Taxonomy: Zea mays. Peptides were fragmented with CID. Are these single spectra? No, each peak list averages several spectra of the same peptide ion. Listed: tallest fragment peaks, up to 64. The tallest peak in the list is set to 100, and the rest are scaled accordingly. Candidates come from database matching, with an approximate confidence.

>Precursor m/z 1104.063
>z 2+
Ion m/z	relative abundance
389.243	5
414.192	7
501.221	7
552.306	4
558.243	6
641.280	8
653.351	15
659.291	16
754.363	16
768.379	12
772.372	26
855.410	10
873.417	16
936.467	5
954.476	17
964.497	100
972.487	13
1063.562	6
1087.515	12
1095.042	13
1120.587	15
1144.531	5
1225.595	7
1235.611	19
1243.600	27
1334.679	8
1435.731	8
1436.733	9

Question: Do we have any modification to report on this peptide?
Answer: No modification to report.

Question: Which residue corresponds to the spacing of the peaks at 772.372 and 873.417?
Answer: Spacing 101.045 -> threonine (T), residue mass 101.048.

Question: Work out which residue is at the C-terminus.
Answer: Residue: arginine (R).

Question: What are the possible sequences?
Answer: AGGVESGTLTVDGVPVDTYLTR, secure, 99%

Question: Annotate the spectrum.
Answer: 389.243 y3 | 414.192 b5 | 501.221 b6 | 552.306 y4 | 558.243 b7 | 641.280 b8-H2O | 653.351 y5 | 659.291 b8 | 754.363 b9-H2O | 768.379 y6 | 772.372 b9 | 855.410 b10-H2O | 873.417 b10 | 954.476 b11-H2O | 964.497 y8 | 972.487 b11 | 1063.562 y9 | 1087.515 b12 | 1095.042 precursor-H2O^2+ | 1120.587 y10 | 1144.531 b13 | 1225.595 b14-H2O | 1235.611 y11 | 1243.600 b14 | 1334.679 y12 | 1435.731 y13 | 1436.733 y13 isotope